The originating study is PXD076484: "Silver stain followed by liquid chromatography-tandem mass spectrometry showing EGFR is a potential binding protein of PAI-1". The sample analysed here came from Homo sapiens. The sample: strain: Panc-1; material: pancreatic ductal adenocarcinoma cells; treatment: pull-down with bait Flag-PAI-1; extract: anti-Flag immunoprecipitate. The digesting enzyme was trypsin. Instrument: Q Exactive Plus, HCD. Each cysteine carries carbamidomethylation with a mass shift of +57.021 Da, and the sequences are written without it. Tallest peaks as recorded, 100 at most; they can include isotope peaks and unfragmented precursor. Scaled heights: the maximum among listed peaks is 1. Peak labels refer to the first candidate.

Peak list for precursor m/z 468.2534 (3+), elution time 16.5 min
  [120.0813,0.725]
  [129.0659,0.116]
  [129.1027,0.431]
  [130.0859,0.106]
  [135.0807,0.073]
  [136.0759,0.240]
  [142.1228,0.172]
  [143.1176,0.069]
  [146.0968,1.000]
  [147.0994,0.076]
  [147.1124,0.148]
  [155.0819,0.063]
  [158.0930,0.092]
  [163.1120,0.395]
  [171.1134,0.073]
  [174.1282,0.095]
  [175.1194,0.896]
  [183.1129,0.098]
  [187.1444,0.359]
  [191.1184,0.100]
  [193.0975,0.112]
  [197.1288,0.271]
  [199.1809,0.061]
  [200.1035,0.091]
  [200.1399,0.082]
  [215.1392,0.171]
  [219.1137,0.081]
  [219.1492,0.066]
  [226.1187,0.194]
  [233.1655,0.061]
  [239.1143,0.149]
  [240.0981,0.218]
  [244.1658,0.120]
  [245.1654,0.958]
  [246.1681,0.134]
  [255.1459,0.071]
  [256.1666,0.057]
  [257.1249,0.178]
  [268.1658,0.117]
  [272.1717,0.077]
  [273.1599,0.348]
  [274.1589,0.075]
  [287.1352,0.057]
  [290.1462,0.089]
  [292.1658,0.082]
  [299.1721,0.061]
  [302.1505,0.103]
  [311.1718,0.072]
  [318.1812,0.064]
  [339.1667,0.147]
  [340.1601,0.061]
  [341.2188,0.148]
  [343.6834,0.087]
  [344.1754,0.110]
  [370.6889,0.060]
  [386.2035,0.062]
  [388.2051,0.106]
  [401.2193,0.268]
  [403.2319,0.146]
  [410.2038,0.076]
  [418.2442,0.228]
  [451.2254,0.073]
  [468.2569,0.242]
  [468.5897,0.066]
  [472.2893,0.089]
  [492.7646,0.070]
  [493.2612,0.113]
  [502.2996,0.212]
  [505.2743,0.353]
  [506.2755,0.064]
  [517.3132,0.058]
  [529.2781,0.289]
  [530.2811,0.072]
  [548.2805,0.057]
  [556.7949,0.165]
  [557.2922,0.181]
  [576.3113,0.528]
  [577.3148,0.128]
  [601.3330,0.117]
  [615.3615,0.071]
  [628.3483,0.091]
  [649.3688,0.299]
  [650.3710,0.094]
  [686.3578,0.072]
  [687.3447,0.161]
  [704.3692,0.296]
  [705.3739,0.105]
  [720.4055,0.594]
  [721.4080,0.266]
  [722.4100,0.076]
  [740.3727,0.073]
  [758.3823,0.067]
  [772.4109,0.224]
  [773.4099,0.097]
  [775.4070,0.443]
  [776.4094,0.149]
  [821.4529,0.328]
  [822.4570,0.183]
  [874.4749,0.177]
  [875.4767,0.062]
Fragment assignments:
158.0930: y1-NH3
175.1194: y1
388.2051: y6^2
401.2193: y3-NH3
418.2442: y3
468.2569: precursor^3
468.5897: precursor^3 13C
529.2781: b5
530.2811: b5 13C
628.3483: b6
758.3823: y6-NH3
775.4070: y6
776.4094: y6 13C
874.4749: y7
875.4767: y7 13C
Peptide candidates:
* VLVCGVLDERSR 0.65
Another precursor seems to contribute: ITAFVVER [z=2] - b2 215.1392, y3 403.2319, y4 502.2996, y5 649.3688, y6 720.4055, y7 821.4529